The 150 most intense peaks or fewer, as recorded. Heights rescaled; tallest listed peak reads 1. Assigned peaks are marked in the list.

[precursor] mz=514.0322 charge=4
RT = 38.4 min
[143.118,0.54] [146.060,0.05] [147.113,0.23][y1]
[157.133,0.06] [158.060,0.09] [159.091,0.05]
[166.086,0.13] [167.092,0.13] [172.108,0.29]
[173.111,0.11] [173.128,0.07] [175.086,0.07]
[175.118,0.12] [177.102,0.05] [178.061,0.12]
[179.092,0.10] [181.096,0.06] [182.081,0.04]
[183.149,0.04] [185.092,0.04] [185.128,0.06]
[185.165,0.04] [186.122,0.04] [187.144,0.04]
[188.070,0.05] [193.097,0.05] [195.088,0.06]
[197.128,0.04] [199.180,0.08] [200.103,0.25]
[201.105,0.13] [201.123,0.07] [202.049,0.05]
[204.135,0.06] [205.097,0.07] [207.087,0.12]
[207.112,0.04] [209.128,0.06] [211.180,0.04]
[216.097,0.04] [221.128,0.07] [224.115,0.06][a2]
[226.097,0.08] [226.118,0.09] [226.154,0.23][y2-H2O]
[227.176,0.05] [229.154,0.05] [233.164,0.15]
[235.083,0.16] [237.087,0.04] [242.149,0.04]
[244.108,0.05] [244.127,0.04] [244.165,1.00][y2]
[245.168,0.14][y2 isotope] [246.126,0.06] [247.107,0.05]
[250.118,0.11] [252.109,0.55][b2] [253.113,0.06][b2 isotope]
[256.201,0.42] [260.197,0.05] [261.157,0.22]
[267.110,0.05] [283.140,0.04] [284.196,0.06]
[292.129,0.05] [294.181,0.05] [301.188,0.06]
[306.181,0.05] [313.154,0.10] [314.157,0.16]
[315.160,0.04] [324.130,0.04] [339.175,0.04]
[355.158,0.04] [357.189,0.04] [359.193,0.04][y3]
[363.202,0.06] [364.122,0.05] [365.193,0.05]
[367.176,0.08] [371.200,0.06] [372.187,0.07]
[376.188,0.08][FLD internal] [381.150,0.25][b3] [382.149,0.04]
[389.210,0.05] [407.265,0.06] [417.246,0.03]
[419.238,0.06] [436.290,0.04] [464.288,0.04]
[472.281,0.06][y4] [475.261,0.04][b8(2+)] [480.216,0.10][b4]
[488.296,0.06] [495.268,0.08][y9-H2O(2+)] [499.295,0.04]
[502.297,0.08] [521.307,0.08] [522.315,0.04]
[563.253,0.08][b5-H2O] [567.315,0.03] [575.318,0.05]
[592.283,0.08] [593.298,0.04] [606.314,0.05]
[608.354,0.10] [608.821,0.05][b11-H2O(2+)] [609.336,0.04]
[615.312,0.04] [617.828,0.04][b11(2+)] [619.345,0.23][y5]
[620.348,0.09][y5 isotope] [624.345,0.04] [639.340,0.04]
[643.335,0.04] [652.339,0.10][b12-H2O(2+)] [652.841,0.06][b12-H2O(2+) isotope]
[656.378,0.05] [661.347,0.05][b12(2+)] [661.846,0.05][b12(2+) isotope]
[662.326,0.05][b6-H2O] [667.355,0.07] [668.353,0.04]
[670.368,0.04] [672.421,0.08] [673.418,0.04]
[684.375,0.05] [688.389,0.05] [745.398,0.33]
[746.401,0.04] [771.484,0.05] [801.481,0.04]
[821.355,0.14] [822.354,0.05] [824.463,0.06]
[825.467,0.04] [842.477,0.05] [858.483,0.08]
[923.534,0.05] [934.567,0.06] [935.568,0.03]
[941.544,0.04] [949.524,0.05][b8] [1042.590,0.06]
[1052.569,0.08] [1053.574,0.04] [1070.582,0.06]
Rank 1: (cam)-GHEVTVLRPSTSIFLDPK
ID confidence: low
Next best: GH(cam)EVTVLRPSTSIFLDPK (very low)
Observed mass: 2052.100 Da

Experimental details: Runs compare knockout and wild-type samples across two acquisition batches. The later batch pairs liver and lung samples from individual knockout and wild-type animals; the earlier batch splits samples into H and L groups. Experimental condition: genotype: wild type. Proteins were subjected to digestion with trypsin. Fragmentation technique: HCD.